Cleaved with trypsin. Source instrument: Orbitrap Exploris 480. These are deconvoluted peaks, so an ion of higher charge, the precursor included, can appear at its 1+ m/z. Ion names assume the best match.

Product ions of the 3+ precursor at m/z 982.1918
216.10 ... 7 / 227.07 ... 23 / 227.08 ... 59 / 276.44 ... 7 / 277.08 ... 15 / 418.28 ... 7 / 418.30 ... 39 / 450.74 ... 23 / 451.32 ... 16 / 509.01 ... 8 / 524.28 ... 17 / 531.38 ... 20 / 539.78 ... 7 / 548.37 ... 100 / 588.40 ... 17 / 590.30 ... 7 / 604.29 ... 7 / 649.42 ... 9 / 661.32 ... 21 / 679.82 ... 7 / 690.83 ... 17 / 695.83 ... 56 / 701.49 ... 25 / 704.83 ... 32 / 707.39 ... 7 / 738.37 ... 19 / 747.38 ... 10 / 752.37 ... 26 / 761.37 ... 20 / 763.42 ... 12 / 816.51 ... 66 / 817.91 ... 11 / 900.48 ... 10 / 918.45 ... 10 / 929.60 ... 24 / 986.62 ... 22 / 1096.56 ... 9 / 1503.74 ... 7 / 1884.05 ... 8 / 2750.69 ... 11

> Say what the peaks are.
y1 +K[TMTpro] = 451.32 | y2 +P = 548.37 | y3 +T = 649.42 | y7 = 1096.56 | b1 +[TMTpro]-I = 418.30 | b2 +I = 531.38 | b3 +G = 588.40 | b4 +I = 701.49 | b5 +D = 816.51 | b6 +L = 929.60 | b7 +G = 986.62 | y7-H2O++ = 539.78 | TN internal = 216.10 | M[Oxidation]E internal = 277.08

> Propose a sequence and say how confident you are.
[TMTpro]-IIGIDLGTTNSC[Carbamidomethyl]VSIM[Oxidation]EGNTPK[TMTpro], firm, 99%